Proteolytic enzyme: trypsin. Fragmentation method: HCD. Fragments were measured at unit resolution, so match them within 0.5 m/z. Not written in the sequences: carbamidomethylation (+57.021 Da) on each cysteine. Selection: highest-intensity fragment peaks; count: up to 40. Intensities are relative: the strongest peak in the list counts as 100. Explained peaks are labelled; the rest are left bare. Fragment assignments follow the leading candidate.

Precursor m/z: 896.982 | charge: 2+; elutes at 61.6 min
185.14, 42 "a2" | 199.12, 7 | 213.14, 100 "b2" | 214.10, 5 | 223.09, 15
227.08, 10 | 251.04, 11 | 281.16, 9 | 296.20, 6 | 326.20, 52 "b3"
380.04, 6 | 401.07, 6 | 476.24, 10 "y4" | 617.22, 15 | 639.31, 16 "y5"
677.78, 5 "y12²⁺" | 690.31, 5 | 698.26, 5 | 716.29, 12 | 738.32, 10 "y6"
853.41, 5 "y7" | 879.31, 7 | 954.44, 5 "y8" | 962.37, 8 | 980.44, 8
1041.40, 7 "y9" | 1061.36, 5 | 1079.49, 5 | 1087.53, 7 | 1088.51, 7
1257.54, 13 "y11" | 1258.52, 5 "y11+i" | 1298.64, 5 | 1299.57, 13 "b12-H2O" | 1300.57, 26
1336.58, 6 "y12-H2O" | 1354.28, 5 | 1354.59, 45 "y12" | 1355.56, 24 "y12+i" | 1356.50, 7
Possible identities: {"VILLPSESTDVYTVEK": "confident"}
Mods: none | Calculated monoisotopic mass: 1791.9506 Da | Intensity explained: 64% | Bond coverage: 10 of 15 | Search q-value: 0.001 | Precursor neutral mass: 1791.949 Da | Termini: one end was not made by the enzyme | Residues whose order the peaks leave open: V1-I2, S6-E7, T13-K16